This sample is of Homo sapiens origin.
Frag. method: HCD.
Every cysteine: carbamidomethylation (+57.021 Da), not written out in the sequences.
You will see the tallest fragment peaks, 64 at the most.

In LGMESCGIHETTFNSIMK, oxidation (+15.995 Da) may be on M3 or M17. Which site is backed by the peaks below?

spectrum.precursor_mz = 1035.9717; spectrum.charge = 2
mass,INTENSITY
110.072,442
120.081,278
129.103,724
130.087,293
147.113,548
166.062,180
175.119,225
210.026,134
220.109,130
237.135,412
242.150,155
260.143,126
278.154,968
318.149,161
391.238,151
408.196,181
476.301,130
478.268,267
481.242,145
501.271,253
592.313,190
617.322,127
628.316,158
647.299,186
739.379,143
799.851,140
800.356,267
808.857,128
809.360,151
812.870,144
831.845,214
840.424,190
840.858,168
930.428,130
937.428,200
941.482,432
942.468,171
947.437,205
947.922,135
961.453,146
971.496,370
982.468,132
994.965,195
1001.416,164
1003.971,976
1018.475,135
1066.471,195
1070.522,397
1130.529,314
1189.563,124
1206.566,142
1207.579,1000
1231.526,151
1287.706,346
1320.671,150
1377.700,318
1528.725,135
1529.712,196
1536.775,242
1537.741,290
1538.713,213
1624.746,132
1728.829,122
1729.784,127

Modified at M3: LGM(ox)ESCGIHETTFNSIMK. Supporting ion data: y2 at 278.154, y8 at 941.482 and y10 at 1207.579. Fit: M3, not M17.

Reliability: 0.99
Peak labels:
mz,ion
147.113,y1
278.154,y2
391.238,y3
478.268,y4
592.313,y5
739.379,y6
840.424,y7
941.482,y8
1070.522,y9
1207.579,y10
1320.671,y11
1377.700,y12
1537.741,y13
1624.746,y14
812.870,y14^2
318.149,b3
1001.416,b9
1231.526,b11
840.858,b15^2
129.103,y1-H2O
130.087,y1-NH3
260.143,y2-H2O
1189.563,y10-H2O
800.356,b8-CH4SO
1066.471,b10-CH4SO
831.845,b15-H2O^2
1729.784,b16-CH4SO
1003.971,prec-CH4SO^2
481.242,IHET internal
110.072,imm. H
120.081,imm. F